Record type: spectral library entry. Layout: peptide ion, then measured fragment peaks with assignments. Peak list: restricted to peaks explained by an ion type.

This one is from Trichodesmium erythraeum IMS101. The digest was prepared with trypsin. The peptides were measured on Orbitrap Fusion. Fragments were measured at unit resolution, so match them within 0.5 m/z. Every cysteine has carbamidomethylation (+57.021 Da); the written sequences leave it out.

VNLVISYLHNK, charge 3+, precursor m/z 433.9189
129.07,100 y1-18
136.03,45 Imm-Y
147.05,36 y1
214.06,77 b2
261.13,37 y2
270.64,29 b5^2
327.19,48 b3
381.30,25 y6^2
398.17,52 y3
511.23,30 y4
761.36,44 y6
874.36,22 y7
Probability: 0.99

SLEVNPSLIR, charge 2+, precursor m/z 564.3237
173.14,97 a2
175.09,26 y1
183.10,10 b2-18
201.12,74 b2
302.11,8 a3
330.13,32 b3
341.20,8 y6-18^2
401.27,16 y3
488.35,14 y4
567.35,12 y5-18
568.31,16 y5-17
585.30,100 y5
682.40,10 y6-17
699.37,82 y6
700.41,36 y6+i
710.25,8 b7-17
798.44,71 y7
799.44,30 y7+i
909.47,11 y8-18
927.46,67 y8
928.58,27 y8+i
Probability: 0.99

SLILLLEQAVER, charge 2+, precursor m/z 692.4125
173.10,25 a2
175.18,21 y1
201.15,46 b2
296.20,14 b3-18
304.15,5 y2
314.14,50 b3
399.25,12 a4
403.19,11 y3
409.27,16 b4-18
427.27,25 b4
428.18,8 b4+i
456.30,5 y4-18
474.36,13 y4
512.28,5 a5
522.28,8 b5-18
540.35,6 b5
584.27,5 y5-18
585.32,9 y5-17
602.28,39 y5
603.35,11 y5+i
713.36,7 y6-18
731.33,76 y6
732.36,16 y6+i
827.37,6 y7-17
844.41,100 y7
957.47,81 y8
1070.56,76 y9
1071.57,29 y9+i
1183.64,14 y10
1184.69,8 y10+i
Probability: 0.99

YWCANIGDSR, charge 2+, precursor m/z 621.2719
158.15,3 y1-17
159.07,14 Imm-W
175.08,10 y1
262.14,55 y2
322.14,40 a2
350.12,23 b2
351.13,6 b2+i
377.15,3 y3
417.12,6 y4-17
434.25,18 y4
435.16,4 y4+i
510.13,7 b3
530.22,3 y5-17
547.26,9 y5
548.22,3 y5+i
644.28,6 y6-17
661.29,19 y6
662.29,7 y6+i
732.31,46 y7
733.33,14 y7+i
875.36,10 y8-17
892.34,100 y8
893.34,38 y8+i
1078.46,8 y9
1079.45,5 y9+i
Probability: 0.99

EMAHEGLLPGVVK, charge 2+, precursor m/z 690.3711
147.08,76 y1
228.19,17 y2-18
229.14,23 y2-17
233.06,18 a2
246.20,46 y2
402.22,18 y4
441.19,29 a4
451.17,26 b4-18
469.22,42 b4
499.29,100 y5
500.29,25 y5+i
524.81,49 y10^2
560.34,22 y11^2
580.21,24 b5-18
598.22,26 b5
612.44,24 y6
637.26,18 b6-18
655.25,23 b6
681.31,19 parent-18^2
740.30,22 a7
750.34,48 b7-18
768.31,70 b7
769.37,22 b7+i
782.46,53 y8
783.37,20 y8+i
863.38,43 b8-18
881.35,89 b8
882.42,35 b8+i
911.58,53 y9
912.59,21 y9+i
1017.49,26 b10-18
1035.47,35 b10
1036.47,18 b10+i
1134.44,16 b11
Probability: 0.99